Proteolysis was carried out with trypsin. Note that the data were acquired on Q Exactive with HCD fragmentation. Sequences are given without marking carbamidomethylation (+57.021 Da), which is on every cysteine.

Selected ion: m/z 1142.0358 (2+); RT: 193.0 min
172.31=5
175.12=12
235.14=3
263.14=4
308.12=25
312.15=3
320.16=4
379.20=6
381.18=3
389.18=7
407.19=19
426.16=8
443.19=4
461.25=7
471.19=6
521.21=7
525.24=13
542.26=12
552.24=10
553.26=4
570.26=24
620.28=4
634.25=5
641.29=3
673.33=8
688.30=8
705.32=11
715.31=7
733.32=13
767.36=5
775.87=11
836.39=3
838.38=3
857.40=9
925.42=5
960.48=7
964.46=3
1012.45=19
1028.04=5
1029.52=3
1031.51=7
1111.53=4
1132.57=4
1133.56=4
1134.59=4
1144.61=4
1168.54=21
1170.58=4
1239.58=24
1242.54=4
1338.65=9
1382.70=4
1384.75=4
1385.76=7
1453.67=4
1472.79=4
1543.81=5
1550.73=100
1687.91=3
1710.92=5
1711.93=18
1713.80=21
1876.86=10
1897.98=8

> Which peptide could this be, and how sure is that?
1) SGYVYYPDVAGVSSAFVCADR	probable

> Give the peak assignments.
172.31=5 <unknown>
175.12=12 <y1>
235.14=3 <internal YV-CO>
263.14=4 <internal YV>
308.12=25 <b3>
312.15=3 <internal PDV>
320.16=4 <internal GYV>
379.20=6 <a4>
381.18=3 <unknown>
389.18=7 <b4-H2O>
407.19=19 <b4>
426.16=8 <unknown>
443.19=4 <unknown>
461.25=7 <unknown>
471.19=6 <unknown>
521.21=7 <y4>
525.24=13 <unknown>
542.26=12 <a5>
552.24=10 <b5-H2O>
553.26=4 <unknown>
570.26=24 <b5>
620.28=4 <y5>
634.25=5 <unknown>
641.29=3 <unknown>
673.33=8 <unknown>
688.30=8 <unknown>
705.32=11 <a6>
715.31=7 <b6-H2O>
733.32=13 <b6>
767.36=5 <y6>
775.87=11 <y15++>
836.39=3 <unknown>
838.38=3 <y7>
857.40=9 <y16++>
925.42=5 <y8>
960.48=7 <unknown>
964.46=3 <unknown>
1012.45=19 <y9>
1028.04=5 <unknown>
1029.52=3 <unknown>
1031.51=7 <unknown>
1111.53=4 <y10>
1132.57=4 <unknown>
1133.56=4 <unknown>
1134.59=4 <unknown>
1144.61=4 <unknown>
1168.54=21 <y11>
1170.58=4 <unknown>
1239.58=24 <y12>
1242.54=4 <unknown>
1338.65=9 <y13>
1382.70=4 <unknown>
1384.75=4 <unknown>
1385.76=7 <unknown>
1453.67=4 <y14>
1472.79=4 <unknown>
1543.81=5 <unknown>
1550.73=100 <y15>
1687.91=3 <unknown>
1710.92=5 <unknown>
1711.93=18 <unknown>
1713.80=21 <y16>
1876.86=10 <y17>
1897.98=8 <unknown>

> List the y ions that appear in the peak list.
y1, y4, y5, y6, y7, y8, y9, y10, y11, y12, y13, y14, y15, y16 and y17.

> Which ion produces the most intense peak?
The ion observed at m/z 1550.73 is y15. It represents the last 15 residues (PDVAGVSSAFVCADR), charge 1+.

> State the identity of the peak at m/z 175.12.
The signal at m/z 175.12 is annotated y1: the last residue (R), charge 1+.